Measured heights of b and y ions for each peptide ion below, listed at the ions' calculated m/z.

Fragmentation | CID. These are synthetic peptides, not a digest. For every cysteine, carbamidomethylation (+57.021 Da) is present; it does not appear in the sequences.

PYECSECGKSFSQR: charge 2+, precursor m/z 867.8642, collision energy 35
303.178: 75 <y2>
390.166: 244 <b3>
390.210: 244 <y3>
405.217: 57 <y7^2+>
485.232: 59 <y8^2+>
537.278: 233 <y4>
549.753: 120 <y9^2+>
550.197: 147 <b4>
556.213: 48 <b9^2+>
593.269: 38 <y10^2+>
599.729: 29 <b10^2+>
624.310: 1000 <y5>
637.229: 50 <b5>
673.263: 130 <b11^2+>
673.285: 130 <y11^2+>
737.806: 528 <y12^2+>
752.405: 214 <y6>
766.271: 217 <b6>
780.808: 66 <b13^2+>
809.426: 483 <y7>
819.338: 354 <y13^2+>
926.302: 168 <b7>
969.457: 455 <y8>
983.323: 35 <b8>
1098.500: 272 <y9>
1111.418: 80 <b9>
1185.532: 408 <y10>
1198.450: 76 <b10>
1345.519: 267 <b11>
1345.562: 267 <y11>
1432.551: 17 <b12>
1474.605: 95 <y12>
1560.609: 151 <b13>

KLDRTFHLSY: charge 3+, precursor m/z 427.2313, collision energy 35
179.110: 1 <b3^2+>
182.081: 516 <y1>
242.186: 5 <b2>
257.161: 7 <b4^2+>
269.113: 415 <y2>
307.685: 3 <b5^2+>
357.213: 33 <b3>
381.219: 11 <b6^2+>
382.197: 51 <y3>
384.190: 7 <y6^2+>
449.748: 263 <b7^2+>
462.240: 39 <y7^2+>
506.290: 569 <b8^2+>
513.314: 5 <b4>
519.754: 85 <y8^2+>
549.806: 1000 <b9^2+>
576.296: 565 <y9^2+>
614.362: 3 <b5>
666.325: 9 <y5>
761.430: 8 <b6>
767.372: 2 <y6>
898.489: 4 <b7>
923.473: 1 <y7>

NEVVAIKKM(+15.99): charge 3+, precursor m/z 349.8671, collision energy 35
166.053: 35 <y1>
211.625: 6 <y3^2+>
244.093: 131 <b2>
268.167: 15 <y4^2+>
294.148: 15 <y2>
303.686: 134 <y5^2+>
353.220: 113 <y6^2+>
377.727: 6 <b7^2+>
402.754: 1000 <y7^2+>
422.243: 19 <y3>
441.774: 41 <b8^2+>
442.230: 49 <b4>
467.276: 256 <y8^2+>
513.267: 2 <b5>
535.327: 24 <y4>
606.364: 20 <y5>
626.351: 3 <b6>
705.433: 2 <y6>
754.446: 1 <b7>

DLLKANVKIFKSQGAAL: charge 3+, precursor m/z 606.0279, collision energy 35
203.139: 89 <y2>
229.118: 231 <b2>
271.171: 19 <b5^2+>
274.176: 15 <y3>
328.192: 124 <b6^2+>
331.198: 39 <y4>
337.695: 14 <y7^2+>
342.202: 104 <b3>
411.229: 24 <y8^2+>
459.256: 85 <y5>
467.771: 94 <y9^2+>
470.297: 76 <b4>
498.316: 392 <b9^2+>
531.819: 309 <y10^2+>
541.334: 301 <b5>
546.288: 155 <y6>
571.850: 329 <b10^2+>
581.353: 187 <y11^2+>
635.898: 250 <b11^2+>
638.375: 61 <y12^2+>
655.377: 201 <b6>
673.893: 222 <y13^2+>
674.383: 409 <y7>
679.414: 86 <b12^2+>
737.941: 725 <y14^2+>
743.443: 197 <b13^2+>
754.446: 375 <b7>
771.954: 132 <b14^2+>
794.483: 822 <y15^2+>
807.472: 716 <b15^2+>
821.452: 526 <y8>
842.991: 1000 <b16^2+>
882.541: 211 <b8>
934.536: 429 <y9>
995.625: 39 <b9>
1062.631: 41 <y10>
1142.693: 42 <b10>
1161.699: 1 <y11>
1270.788: 10 <b11>

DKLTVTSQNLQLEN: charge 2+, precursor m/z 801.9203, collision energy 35
244.129: 71 <b2>
262.103: 53 <y2>
357.213: 106 <b3>
375.187: 204 <y3>
458.261: 176 <b4>
503.246: 229 <y4>
550.801: 23 <b10^2+>
557.329: 938 <b5>
614.830: 71 <b11^2+>
616.330: 83 <y5>
658.377: 436 <b6>
671.372: 314 <b12^2+>
730.373: 202 <y6>
735.894: 873 <b13^2+>
744.407: 44 <y13^2+>
745.409: 220 <b7>
858.432: 133 <y7>
873.468: 329 <b8>
945.464: 297 <y8>
987.511: 188 <b9>
1046.511: 1000 <y9>
1100.595: 664 <b10>
1145.580: 194 <y10>
1228.653: 756 <b11>
1246.627: 128 <y11>
1341.737: 478 <b12>
1359.711: 90 <y12>
1470.780: 16 <b13>

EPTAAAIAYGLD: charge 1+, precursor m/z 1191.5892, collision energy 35
399.187: 1 <b4>
467.214: 12 <y4>
470.225: 11 <b5>
538.251: 24 <y5>
541.262: 51 <b6>
651.335: 31 <y6>
654.346: 234 <b7>
722.372: 24 <y7>
725.383: 230 <b8>
793.409: 25 <y8>
864.446: 22 <y9>
888.446: 539 <b9>
945.468: 414 <b10>
965.494: 9 <y10>
1058.552: 1000 <b11>
1062.547: 7 <y11>

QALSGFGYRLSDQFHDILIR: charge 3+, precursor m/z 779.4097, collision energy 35
288.203: 33 <y2>
313.187: 85 <b3>
315.203: 10 <y5^2+>
383.732: 85 <y6^2+>
400.219: 18 <b4>
401.287: 46 <y3>
457.241: 41 <b5>
457.266: 41 <y7^2+>
514.371: 225 <y4>
521.296: 277 <y8^2+>
547.293: 120 <b10^2+>
578.809: 47 <y9^2+>
590.809: 19 <b11^2+>
604.309: 28 <b6>
622.325: 40 <y10^2+>
629.398: 188 <y5>
648.323: 89 <b12^2+>
661.330: 1000 <b7>
678.867: 130 <y11^2+>
712.352: 75 <b13^2+>
766.457: 293 <y6>
824.394: 19 <b8>
838.449: 87 <y13^2+>
854.416: 66 <b15^2+>
866.960: 145 <y14^2+>
911.929: 53 <b16^2+>
913.525: 62 <y7>
968.471: 37 <b17^2+>
980.495: 52 <b9>
1012.521: 724 <y17^2+>
1025.013: 67 <b18^2+>
1041.584: 192 <y8>
1069.063: 683 <y18^2+>
1093.579: 13 <b10>
1156.611: 33 <y9>
1243.643: 23 <y10>
1295.638: 58 <b12>
1356.727: 9 <y11>
1423.696: 10 <b13>
1570.765: 7 <b14>